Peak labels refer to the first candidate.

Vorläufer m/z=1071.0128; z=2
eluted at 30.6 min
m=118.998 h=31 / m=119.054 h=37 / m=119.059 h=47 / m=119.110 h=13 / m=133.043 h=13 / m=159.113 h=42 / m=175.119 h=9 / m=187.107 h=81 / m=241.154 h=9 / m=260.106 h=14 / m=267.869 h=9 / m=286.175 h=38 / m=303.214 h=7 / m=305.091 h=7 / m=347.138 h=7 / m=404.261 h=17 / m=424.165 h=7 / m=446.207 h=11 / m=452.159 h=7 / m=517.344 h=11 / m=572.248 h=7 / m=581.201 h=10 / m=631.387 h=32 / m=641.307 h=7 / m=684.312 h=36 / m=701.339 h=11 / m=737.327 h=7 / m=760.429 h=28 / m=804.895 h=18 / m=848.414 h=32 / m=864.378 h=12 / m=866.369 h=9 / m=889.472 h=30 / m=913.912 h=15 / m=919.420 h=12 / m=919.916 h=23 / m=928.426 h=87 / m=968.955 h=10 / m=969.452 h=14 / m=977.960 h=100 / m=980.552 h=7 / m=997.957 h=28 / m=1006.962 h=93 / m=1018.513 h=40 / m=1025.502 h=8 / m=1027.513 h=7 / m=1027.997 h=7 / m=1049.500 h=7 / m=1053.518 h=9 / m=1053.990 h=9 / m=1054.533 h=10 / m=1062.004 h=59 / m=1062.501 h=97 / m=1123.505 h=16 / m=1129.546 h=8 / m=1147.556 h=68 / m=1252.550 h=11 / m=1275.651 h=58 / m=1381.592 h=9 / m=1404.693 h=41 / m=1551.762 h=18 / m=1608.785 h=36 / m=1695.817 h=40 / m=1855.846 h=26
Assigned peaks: y2 +RK at 303.214 | y3 +T at 404.261 | y4 +L at 517.344 | y5 +N at 631.387 | y6 +E at 760.429 | y7 +E at 889.472 | y8 +E at 1018.513 | y9 +E at 1147.556 | y10 +K at 1275.651 | y11 +E at 1404.693 | y12 +F at 1551.762 | y13 +G at 1608.785 | y13++ at 804.895 | y14 +S at 1695.817 | y14++ at 848.414 | y15 +C[Carbamidomethyl] at 1855.846 | y15++ at 928.426 | y16++ +V at 977.960 | b2 +SV at 187.107 | b3 +V at 286.175 | b4 +C[Carbamidomethyl] at 446.207 | b7 +SGF at 737.327 | b8 +E at 866.369 | b10 +KE at 1123.505 | b11 +E at 1252.550 | b12 +E at 1381.592 | b16++ at 919.916 | b17++ +R at 997.957 | y9-H2O at 1129.546 | y15-H2O++ at 919.420 | y16-H2O++ at 968.955 | y16-NH3++ at 969.452 | b6-H2O at 572.248 | a2 at 159.113 | parent-H2O++ at 1062.004 | parent-NH3++ at 1062.501 | int(VC[Carbamidomethyl]) at 260.106 | int(C[Carbamidomethyl]SG) at 305.091 | int(VC[Carbamidomethyl]S) at 347.138 | int(C[Carbamidomethyl]SGF) at 452.159 | immonium C(cam) at 133.043
Assignment: SVVC[Carbamidomethyl]SGFEKEEEENLTRK [0.99]
Elemental formula: C89H145N25O34S
Backbone bonds with an ion: 16 of 17
Organism: Homo sapiens
Precursor neutral mass: 2140.011 Da
Residues the ladder does not order: S1-V2

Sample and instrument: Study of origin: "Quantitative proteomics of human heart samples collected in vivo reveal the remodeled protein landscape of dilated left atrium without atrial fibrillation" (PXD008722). The sample comes from Homo sapiens. Sample conditions: material: right atrium biopsy; clinical group: mitral valve regurgitation; fraction: 2. Protease: trypsin. The spectra come from Q Exactive, and fragmentation was by HCD.